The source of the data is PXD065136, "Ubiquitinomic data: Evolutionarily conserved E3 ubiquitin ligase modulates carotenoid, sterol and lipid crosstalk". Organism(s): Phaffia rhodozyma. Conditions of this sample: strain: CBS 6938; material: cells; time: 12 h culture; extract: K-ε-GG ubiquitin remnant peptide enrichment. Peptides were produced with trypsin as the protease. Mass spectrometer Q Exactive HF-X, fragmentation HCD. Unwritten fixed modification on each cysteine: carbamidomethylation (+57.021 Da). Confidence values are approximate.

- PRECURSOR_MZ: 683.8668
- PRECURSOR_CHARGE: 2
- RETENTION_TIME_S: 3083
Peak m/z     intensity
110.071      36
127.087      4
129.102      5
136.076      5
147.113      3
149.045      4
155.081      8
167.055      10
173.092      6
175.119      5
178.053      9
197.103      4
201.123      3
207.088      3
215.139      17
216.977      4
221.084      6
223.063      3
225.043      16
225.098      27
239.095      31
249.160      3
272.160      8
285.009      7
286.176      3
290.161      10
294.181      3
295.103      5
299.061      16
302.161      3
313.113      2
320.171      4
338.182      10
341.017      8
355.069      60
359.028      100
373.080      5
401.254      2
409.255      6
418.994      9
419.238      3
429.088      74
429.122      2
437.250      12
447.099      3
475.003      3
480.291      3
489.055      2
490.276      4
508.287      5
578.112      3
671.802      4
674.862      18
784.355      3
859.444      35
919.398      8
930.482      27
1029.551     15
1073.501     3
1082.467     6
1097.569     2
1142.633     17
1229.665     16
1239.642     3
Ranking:
  HSLVAPSLMAGQR, 99%
Molecular formula: C58H99N19O17S; Monoisotopic mass: 1365.7187 Da; Bonds covered: 6 of 12; From protein: Concanavalin A-like lectin/glucanase, subgroup (A0A0F7SPH5); Neutral mass: 1365.719 Da
Fragment assignments:
110.071: Imm-H
175.119: y1
197.103: a2
207.088: b2-H2O
225.098: b2
320.171: b3-H2O
338.182: b3
409.255: a4
419.238: b4-H2O
437.250: b4
480.291: a5
490.276: b5-H2O
508.287: b5
674.862: precursor-H2O++
859.444: y8
930.482: y9
1029.551: y10
1142.633: y11
1229.665: y12